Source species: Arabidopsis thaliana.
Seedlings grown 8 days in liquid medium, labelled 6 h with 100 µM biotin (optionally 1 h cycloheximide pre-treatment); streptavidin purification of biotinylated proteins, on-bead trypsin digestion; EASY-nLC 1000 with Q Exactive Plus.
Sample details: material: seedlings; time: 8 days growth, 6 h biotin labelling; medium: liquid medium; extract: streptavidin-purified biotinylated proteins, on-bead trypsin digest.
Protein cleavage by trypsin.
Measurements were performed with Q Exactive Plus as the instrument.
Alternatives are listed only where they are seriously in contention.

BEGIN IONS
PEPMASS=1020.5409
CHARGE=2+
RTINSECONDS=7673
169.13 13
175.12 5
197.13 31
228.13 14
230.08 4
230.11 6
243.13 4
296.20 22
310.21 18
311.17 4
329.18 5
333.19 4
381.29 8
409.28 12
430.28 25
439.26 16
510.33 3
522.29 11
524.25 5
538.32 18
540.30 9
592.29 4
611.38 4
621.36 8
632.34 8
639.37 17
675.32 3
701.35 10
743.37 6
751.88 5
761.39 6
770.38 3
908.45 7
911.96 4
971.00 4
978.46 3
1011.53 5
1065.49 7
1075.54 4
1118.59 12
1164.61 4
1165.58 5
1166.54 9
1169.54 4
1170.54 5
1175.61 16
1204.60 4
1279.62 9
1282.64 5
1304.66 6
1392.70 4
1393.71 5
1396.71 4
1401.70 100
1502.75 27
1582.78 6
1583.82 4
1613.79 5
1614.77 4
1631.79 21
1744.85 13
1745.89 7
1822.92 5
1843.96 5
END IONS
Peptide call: VPVLETPEGPIFESN[Deamidated]AIAR (prob. 98%)
Formula: C92H146N22O30; Calculated monoisotopic mass: 2039.0575 Da; Intensity explained: 75%; Order not shown by the fragments: P10-I11, S14-N15, A16-A18
Interpreted peaks: 169.13 a(2); 175.12 y(1); 197.13 b(2); 243.13 internal LE; 296.20 b(3); 310.21 internal PVL; 381.29 a(4); 409.28 b(4); 430.28 y(4); 439.26 internal PVLE; 510.33 a(5); 538.32 b(5); 540.30 internal PVLET; 611.38 a(6); 621.36 b(6)-H2O; 632.34 y(6); 639.37 b(6); 701.35 y(13)^2+; 743.37 y(7)-H2O; 751.88 y(14)^2+; 761.39 y(7); 908.45 y(8); 971.00 y(18)^2+; 1011.53 precursor-H2O^2+; 1118.59 y(10); 1175.61 y(11); 1304.66 y(12); 1401.70 y(13); 1502.75 y(14); 1613.79 y(15)-H2O; 1614.77 y(15)-NH3; 1631.79 y(15); 1744.85 y(16); 1843.96 y(17)